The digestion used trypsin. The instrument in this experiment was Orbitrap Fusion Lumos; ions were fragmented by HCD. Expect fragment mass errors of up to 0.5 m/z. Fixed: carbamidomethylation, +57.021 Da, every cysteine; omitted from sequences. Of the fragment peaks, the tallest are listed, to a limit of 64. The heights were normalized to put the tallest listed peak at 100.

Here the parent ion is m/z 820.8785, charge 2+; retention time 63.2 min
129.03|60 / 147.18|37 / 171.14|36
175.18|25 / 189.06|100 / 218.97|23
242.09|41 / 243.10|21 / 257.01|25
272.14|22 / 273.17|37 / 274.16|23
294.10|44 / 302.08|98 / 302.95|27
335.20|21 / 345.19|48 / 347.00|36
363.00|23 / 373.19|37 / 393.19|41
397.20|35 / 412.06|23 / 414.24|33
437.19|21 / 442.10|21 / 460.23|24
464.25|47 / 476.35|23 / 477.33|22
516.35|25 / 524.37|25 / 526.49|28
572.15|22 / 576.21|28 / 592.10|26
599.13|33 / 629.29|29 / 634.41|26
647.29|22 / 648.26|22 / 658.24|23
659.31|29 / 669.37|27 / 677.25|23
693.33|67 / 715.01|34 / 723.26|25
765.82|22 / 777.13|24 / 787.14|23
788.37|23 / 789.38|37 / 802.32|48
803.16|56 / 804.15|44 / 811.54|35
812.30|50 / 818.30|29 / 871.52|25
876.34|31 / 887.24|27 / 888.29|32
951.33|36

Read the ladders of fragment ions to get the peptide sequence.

Precursor m/z 820.8785 at 2+ works out to 1639.742 Da neutral mass.

y series, C-terminal residue first, counted from water plus a proton (19.018):
y1 147.18: +128.16 = K/Q
y2 294.10: +146.92 = maybe F, or M(+15.99)
y3 393.19: +99.09 = V
y4 464.25: +71.06 = A
y6 693.33: +229.08 = possibly D + N, or K/Q + T
y8 951.33: +258.00 = maybe E + E
Subtracting the last y ion from MH+: 689.42 = an open gap

b series, N-terminal end first, starting from the mass of a proton (1.007):
b2 189.06: +188.05 = possibly G + M, or S + T
b3 302.08: +113.02 = L/I
b4 373.19: +71.11 = A
b5 460.23: +87.04 = S

Joining the ladders at b 460.23 and y 951.33: 230.20 = possibly D + D, or E + T, or M + V

That gives (188.05 Da)LAS(230.20 Da)(258.00 Da)(229.08 Da)AV(146.92 Da)(K/Q); these steps do not settle the rest. Mass does not tell L from I, so L stands for either.

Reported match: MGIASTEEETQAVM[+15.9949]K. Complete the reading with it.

MG weighs 188.062, for the gap of 188.05.
TE weighs 230.090, for the gap of 230.20.
EE weighs 258.085, for the gap of 258.00.
TQ weighs 229.106, for the gap of 229.08.
M[+15.9949] weighs 147.035, for the gap of 146.92.
The whole peptide comes to 1639.743 Da, against 1639.742 measured.

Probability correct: 99%
Peak assignments:
- y1-H2O+, 129.03
- y1+, 147.18
- b2+, 189.06
- y2+, 294.10
- b3+, 302.08
- a4+, 345.19
- b4+, 373.19
- y3+, 393.19
- b5-H2O+, 442.10
- b5+, 460.23
- y4+, 464.25
- y8++, 476.35
- y6+, 693.33
- y8+, 951.33